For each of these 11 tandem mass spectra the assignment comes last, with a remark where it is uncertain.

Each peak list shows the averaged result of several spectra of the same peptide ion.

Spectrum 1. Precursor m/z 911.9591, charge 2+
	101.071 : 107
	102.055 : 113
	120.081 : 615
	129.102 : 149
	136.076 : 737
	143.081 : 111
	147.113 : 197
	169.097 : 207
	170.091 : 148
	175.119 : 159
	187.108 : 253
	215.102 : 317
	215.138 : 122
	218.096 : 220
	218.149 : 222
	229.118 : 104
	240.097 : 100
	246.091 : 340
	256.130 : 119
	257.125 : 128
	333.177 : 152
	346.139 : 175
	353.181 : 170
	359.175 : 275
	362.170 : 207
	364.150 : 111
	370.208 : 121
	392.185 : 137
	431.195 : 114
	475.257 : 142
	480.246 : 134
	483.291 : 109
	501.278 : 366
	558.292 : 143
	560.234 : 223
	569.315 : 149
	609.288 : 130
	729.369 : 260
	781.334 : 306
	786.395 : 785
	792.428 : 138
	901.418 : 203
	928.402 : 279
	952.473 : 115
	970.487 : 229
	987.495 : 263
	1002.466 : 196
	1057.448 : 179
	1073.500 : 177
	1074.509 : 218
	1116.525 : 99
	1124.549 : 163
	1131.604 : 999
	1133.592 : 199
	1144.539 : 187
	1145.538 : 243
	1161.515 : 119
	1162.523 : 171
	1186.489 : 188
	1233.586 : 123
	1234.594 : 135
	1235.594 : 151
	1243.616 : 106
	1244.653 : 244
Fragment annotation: y1 +K = 147.113 | y4 +EAQ = 475.257 | b2 +DV = 215.102 | b3 +F = 362.170 | y1-H2O = 129.102 | y10-NH3²⁺ = 558.292 | b4-H2O = 431.195 | b5-H2O = 560.234 | a2 = 187.108 | imm(Q) = 101.071 | imm(E) = 102.055 | imm(F) = 120.081
Interpretation: DVFSELPLEF(deam)AVEAQK
How sure: 90%
Explained intensity: 19%
Organism: Escherichia coli

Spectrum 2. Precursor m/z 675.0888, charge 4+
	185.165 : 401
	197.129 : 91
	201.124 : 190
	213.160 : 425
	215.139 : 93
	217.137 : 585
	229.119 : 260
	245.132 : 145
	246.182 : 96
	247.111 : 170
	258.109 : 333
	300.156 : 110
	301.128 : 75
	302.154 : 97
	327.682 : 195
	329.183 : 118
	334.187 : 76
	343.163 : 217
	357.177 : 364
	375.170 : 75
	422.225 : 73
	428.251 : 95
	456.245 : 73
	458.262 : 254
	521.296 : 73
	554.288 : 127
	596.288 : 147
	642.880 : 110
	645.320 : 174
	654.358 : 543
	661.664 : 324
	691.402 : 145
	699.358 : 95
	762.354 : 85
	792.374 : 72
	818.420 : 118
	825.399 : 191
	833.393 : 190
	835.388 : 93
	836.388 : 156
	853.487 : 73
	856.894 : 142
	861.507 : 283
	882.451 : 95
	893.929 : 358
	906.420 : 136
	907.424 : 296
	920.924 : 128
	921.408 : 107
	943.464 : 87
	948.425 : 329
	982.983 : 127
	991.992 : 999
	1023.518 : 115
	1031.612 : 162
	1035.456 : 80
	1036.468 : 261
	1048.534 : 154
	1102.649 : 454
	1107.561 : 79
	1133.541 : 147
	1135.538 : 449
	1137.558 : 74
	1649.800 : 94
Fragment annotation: y6 = 762.354 | y7 +A = 833.393 | y8 +D = 948.425 | y23³⁺ = 818.420 | b2 +LM = 245.132 | b3 +G = 302.154 | b20²⁺ = 1048.534 | b20³⁺ = 699.358 | a2 = 217.137
Interpretation: LMGAEVIPVHSGSATLK(cm)DAC(cam)NEALR
How sure: 90%
Explained intensity: 14%
Organism: Escherichia coli

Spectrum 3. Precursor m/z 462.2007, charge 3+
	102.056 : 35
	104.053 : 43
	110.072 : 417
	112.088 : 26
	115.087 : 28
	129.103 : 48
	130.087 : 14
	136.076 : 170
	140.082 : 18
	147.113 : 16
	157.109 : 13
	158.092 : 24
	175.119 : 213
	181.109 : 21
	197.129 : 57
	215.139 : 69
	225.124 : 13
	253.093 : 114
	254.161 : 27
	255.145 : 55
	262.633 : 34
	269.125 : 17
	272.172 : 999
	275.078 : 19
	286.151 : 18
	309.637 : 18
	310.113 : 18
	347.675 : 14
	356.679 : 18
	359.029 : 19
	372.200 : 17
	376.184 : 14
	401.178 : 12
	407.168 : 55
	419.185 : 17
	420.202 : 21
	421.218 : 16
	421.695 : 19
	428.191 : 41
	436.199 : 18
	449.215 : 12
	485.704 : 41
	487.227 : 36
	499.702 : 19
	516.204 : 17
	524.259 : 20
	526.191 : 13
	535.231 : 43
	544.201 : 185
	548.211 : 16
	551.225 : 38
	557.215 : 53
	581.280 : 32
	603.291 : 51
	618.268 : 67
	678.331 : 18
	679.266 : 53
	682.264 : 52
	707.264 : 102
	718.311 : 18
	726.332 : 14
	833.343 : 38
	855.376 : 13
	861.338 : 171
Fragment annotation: y1 +R = 175.119 | y2 +P = 272.172 | y4 +HD = 524.259 | y4²⁺ = 262.633 | y5 +G = 581.280 | y6 +P = 678.331 | y9³⁺ +ERY = 376.184 | b4 = 544.201 | b5 +Y = 707.264 | b7 +PG = 861.338 | b8²⁺ +H = 499.702 | b9²⁺ +D = 557.215 | y1-H2O = 157.109 | y1-NH3 = 158.092 | y2-H2O = 254.161 | y2-NH3 = 255.145 | b4-H2O = 526.191 | b9-H2O²⁺ = 548.211 | a4 = 516.204 | a5 = 679.266 | a7 = 833.343 | int(HD) = 253.093 | int(ER) = 286.151 | int(GHD) = 310.113 | int(DER) = 401.178 | int(PGHD) = 407.168 | int(ERY) = 449.215 | imm(E) = 102.056 | imm(H) = 110.072 | imm(R-NH3) = 112.088 | imm(Y) = 136.076
Interpretation: (fo)-DDERYPGHDPR
How sure: 99%
Explained intensity: 76%
Organism: Escherichia coli

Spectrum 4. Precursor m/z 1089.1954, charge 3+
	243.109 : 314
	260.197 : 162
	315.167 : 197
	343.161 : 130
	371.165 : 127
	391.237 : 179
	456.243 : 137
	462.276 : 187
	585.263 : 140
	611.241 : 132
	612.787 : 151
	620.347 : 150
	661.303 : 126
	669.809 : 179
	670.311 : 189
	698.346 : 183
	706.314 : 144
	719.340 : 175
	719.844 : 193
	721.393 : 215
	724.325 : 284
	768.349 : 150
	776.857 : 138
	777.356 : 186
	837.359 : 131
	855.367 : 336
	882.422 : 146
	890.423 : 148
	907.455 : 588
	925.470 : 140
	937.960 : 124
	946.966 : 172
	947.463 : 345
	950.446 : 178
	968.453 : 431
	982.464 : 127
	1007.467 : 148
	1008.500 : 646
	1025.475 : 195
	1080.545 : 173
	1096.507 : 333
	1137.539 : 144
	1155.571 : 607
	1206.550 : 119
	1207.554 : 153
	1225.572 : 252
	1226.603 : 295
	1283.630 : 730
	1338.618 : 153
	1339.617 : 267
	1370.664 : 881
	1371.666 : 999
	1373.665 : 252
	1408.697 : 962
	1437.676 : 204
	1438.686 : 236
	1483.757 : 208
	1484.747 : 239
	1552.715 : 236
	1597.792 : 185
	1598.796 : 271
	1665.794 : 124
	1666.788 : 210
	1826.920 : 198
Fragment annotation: y2 +LK = 260.197 | y3 +M = 391.237 | y4 +A = 462.276 | y6 +SA = 620.347 | y7 +T = 721.393 | y9 +GE = 907.455 | y10 +T = 1008.500 | y11 +F = 1155.571 | y12 +A = 1226.603 | y13 +G = 1283.630 | y14 +S = 1370.664 | y15 +L = 1483.757 | y16 +N = 1597.792 | y25²⁺ = 1371.666 | y9-NH3 = 890.423 | b10-NH3 = 1007.467 | int(NLS) = 315.167 | int(DLN) = 343.161 | int(DLNL) = 456.243 | y15+i = 1484.747 | y16+i = 1598.796
Interpretation: EGSHIMLGAQN(hexnac)VDLNLSGAFTGETSAAMLK
How sure: 60%
Competing matches: EGS(hexnac)HIMLGAQNVDLNLSGAFTGETSAAMLK - 20%; EGSHIMLGAQNVDLN(hexnac)LSGAFTGETSAAMLK - 15%
Organism: Escherichia coli

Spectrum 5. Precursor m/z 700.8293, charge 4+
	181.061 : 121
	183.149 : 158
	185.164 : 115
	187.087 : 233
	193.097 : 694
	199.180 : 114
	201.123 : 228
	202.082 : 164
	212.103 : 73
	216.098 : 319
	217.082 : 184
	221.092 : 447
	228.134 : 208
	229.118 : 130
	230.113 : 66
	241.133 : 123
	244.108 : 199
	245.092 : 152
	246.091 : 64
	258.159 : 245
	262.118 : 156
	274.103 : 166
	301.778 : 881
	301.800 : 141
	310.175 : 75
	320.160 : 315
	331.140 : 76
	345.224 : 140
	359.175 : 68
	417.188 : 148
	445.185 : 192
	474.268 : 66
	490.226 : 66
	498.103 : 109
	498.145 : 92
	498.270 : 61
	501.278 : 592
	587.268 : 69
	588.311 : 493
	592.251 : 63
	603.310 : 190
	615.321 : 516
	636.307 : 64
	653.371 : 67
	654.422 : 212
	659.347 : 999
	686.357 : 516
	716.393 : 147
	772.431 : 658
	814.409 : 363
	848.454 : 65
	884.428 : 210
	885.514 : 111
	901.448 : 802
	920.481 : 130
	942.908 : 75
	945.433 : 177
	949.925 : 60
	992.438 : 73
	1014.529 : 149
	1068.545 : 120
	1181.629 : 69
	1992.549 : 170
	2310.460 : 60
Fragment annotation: y3 +AVR = 345.224 | y4 +E = 474.268 | y5 +N = 588.311 | y6 +A = 659.347 | y7 +L = 772.431 | y8 +L = 885.514 | b2 +GY = 221.092 | b3 +V = 320.160 | b10 = 1068.545 | b11 +L = 1181.629 | a2 = 193.097
Interpretation: GYVLENGHVVLS(ph)DT(ph)GDVLLANEAVR
How sure: 90%
Explained intensity: 29%

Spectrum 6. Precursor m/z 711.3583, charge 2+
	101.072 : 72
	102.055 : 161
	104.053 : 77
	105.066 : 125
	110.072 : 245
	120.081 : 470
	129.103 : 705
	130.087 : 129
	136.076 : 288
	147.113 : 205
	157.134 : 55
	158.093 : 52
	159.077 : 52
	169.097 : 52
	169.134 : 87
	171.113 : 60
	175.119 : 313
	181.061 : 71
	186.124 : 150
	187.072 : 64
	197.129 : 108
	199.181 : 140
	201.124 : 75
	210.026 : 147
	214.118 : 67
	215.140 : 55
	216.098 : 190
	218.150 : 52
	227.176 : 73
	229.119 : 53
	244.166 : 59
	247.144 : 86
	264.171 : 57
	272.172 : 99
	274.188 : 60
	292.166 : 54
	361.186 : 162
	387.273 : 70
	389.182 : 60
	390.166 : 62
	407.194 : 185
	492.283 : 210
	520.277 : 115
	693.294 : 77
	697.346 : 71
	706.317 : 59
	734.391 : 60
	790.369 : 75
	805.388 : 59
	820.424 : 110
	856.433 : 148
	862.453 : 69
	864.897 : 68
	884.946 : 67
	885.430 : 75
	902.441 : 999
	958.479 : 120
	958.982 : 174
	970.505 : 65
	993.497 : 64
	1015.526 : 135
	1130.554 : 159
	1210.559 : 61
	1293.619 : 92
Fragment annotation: y1 +R = 175.119 | y3 +S(fo)A = 361.186 | y6 +VMD = 706.317 | y7 +V = 805.388 | y8 +P = 902.441 | y9 +I = 1015.526 | y10 +D = 1130.554 | y11 +Y = 1293.619 | b2 +KY = 292.166 | b3 +D = 407.194 | b4 +I = 520.277 | y1-NH3 = 158.093 | b3-H2O = 389.182 | b3-NH3 = 390.166 | a2 = 264.171 | a4 = 492.283 | imm(M) = 104.053 | imm(Y) = 136.076
Interpretation: KYDIPVVMDS(fo)AR
How sure: 99%
Explained intensity: 37%
Organism: Escherichia coli

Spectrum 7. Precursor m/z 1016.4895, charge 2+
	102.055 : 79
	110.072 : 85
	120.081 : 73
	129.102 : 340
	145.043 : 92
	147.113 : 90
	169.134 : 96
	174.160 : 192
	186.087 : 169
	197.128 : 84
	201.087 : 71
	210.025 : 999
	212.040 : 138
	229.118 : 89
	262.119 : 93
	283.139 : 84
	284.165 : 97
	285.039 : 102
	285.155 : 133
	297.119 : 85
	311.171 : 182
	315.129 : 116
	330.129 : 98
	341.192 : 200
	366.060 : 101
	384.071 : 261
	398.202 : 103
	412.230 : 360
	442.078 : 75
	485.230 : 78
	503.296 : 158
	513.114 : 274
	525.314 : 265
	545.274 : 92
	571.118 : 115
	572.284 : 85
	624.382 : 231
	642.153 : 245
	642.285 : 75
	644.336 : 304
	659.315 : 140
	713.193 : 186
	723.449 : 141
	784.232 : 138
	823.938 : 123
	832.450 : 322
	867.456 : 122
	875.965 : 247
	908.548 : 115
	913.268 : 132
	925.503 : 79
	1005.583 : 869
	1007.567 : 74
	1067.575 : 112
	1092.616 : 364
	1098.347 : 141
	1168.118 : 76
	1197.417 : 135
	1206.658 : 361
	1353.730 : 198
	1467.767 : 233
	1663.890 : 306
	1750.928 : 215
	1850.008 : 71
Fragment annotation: y1 +K = 147.113 | y10²⁺ = 545.274 | b2 +DL = 229.118 | y1-H2O = 129.102 | imm(E) = 102.055
Interpretation: DLIENEQTLDLQADETGK
How sure: 60%

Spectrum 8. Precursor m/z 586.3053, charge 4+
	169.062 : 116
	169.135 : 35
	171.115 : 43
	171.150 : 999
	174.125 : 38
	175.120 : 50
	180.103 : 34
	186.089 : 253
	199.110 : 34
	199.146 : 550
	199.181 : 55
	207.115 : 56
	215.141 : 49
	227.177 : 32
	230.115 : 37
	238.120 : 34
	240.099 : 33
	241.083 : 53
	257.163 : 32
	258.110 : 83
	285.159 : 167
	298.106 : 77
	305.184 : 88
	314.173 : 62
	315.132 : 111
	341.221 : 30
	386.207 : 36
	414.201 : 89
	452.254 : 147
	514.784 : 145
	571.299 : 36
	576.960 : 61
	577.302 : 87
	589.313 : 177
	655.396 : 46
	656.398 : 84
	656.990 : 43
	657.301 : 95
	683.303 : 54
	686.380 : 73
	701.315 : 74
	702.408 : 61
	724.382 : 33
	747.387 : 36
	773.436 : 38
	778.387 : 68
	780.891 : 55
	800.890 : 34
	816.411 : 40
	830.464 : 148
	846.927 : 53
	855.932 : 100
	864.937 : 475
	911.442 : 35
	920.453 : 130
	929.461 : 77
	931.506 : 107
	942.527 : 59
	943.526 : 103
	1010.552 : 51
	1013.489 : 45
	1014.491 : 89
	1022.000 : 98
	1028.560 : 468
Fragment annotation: y3 +GTK = 305.184 | y4 +F = 452.254 | y5 +H = 589.313 | y7 +AI = 773.436 | y8 +G = 830.464 | y9 +T = 931.506 | y10 +P = 1028.560 | y10²⁺ = 514.784 | b2 +VV = 199.146 | y5-H2O = 571.299 | y10-H2O = 1010.552 | y20-NH3²⁺ = 1014.491 | a2 = 171.150 | int(PT-CO) = 171.115 | int(GQ) = 186.089 | int(PT) = 199.110 | int(TGA) = 230.115 | int(QE-H2O) = 240.099 | int(QE) = 258.110 | int(VGQ) = 285.159 | int(GQE) = 315.132 | int(VGQE) = 414.201
Interpretation: VVVGQEPACVKTCPTGAIHFGTK
How sure: 90%
Explained intensity: 57%
Organism: Escherichia coli

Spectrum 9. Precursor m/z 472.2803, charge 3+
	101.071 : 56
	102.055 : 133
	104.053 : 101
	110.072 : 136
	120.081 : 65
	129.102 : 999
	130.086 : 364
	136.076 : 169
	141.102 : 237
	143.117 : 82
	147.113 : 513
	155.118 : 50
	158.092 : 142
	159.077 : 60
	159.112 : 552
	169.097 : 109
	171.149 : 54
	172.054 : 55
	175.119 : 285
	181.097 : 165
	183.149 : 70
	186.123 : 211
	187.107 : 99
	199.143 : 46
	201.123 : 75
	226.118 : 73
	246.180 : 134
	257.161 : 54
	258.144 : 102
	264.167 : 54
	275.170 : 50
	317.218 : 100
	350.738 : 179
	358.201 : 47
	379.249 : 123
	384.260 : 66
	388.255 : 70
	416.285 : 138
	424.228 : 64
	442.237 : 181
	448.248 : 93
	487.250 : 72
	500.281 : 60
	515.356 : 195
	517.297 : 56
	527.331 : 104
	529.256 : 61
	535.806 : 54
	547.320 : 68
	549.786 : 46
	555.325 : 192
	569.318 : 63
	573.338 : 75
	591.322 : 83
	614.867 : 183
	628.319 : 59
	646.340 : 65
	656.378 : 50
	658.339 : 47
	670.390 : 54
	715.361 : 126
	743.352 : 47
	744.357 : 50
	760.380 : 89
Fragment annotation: y1 +K = 147.113 | y2 +V = 246.180 | y3 +A = 317.218 | y3²⁺ = 159.112 | y4 +V = 416.285 | y5 +V = 515.356 | y7²⁺ +GK = 350.738 | y11²⁺ = 614.867 | b2 +SV = 187.107 | b4 +K(cam)D = 487.250 | b6 +LD = 715.361 | b9²⁺ +GKV = 500.281 | y1-H2O = 129.102 | y1-NH3 = 130.086 | b2-H2O = 169.097 | int(GKVV) = 384.260 | int(K(cam)DLD) = 529.256
Interpretation: SVK(cam)DLDGKVVAVK
How sure: 40%
Competing matches: SVKDLDGK(cam)VVAVK - 30%; SVKD(cam)LDGKVVAVK - 25%
Organism: Escherichia coli

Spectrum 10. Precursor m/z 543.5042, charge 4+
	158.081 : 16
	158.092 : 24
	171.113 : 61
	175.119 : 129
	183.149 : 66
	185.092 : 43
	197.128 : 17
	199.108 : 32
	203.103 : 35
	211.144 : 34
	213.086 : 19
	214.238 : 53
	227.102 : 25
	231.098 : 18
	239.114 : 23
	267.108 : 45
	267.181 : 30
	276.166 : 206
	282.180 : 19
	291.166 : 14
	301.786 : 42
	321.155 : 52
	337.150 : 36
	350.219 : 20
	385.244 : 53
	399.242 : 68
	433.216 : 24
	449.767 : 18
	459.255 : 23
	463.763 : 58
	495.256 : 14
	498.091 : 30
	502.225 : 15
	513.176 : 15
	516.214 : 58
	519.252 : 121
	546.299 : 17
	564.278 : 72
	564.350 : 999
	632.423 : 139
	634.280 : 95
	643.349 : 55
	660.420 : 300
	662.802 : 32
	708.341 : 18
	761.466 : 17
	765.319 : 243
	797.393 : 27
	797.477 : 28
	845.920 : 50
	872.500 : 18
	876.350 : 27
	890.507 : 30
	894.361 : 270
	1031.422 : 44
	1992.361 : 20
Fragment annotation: y1 +R = 175.119 | y2 +T = 276.166 | y4 +NE = 519.252 | y5 +D = 634.280 | y6 +M = 765.319 | y7 +E = 894.361 | y8 +H = 1031.422 | y8²⁺ = 516.214 | y11²⁺ +PPV = 662.802 | y13²⁺ +LR = 797.393 | y14²⁺ +P = 845.920 | y14³⁺ = 564.278 | b2 +GL = 171.113 | y1-NH3 = 158.092 | y4-NH3 = 502.225 | y7-H2O = 876.350 | int(HEMD) = 513.176 | int(PLRPPV) = 660.420
Interpretation: GLET(ph)PLRPPVHEMDNETR
How sure: 99%
Explained intensity: 44%
Organism: Escherichia coli

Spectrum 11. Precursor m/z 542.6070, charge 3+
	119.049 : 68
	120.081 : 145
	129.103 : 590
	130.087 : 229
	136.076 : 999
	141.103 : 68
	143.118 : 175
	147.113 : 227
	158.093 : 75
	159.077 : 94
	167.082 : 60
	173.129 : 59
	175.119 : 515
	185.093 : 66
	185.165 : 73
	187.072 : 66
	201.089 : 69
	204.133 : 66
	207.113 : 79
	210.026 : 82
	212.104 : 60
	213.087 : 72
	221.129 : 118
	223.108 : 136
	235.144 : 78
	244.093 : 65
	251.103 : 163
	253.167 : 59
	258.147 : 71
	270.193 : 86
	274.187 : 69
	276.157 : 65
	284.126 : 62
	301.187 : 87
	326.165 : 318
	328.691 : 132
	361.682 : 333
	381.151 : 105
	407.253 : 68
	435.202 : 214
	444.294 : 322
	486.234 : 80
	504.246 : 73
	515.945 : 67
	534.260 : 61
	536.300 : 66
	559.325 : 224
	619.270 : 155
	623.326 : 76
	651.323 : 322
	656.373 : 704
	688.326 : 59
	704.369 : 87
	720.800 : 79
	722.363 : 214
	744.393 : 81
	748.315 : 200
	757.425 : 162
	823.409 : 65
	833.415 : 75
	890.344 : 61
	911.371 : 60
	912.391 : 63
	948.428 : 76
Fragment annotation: y1 +R = 175.119 | y2 +V = 274.187 | y4 +AV = 444.294 | y5 +D = 559.325 | y6 +P = 656.373 | y6²⁺ = 328.691 | y7 +T = 757.425 | b2 +LR = 270.193 | b3 +H = 407.253 | b3²⁺ = 204.133 | b4 +E = 536.300 | b5 +D = 651.323 | b5²⁺ = 326.165 | b6 +A = 722.363 | b6²⁺ = 361.682 | b7²⁺ +M(ox) = 435.202 | b9²⁺ +TP = 534.260 | y1-NH3 = 158.093 | b2-NH3 = 253.167 | a5 = 623.326 | int(DA-CO) = 159.077 | int(PD-CO) = 185.093 | int(DA) = 187.072 | int(PD) = 213.087 | int(PDA) = 284.126
Interpretation: LRHEDAM(ox)TPDAVVR
How sure: 99%
Explained intensity: 46%

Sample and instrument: The sample is from Escherichia coli. MS2 fragmentation method: HCD.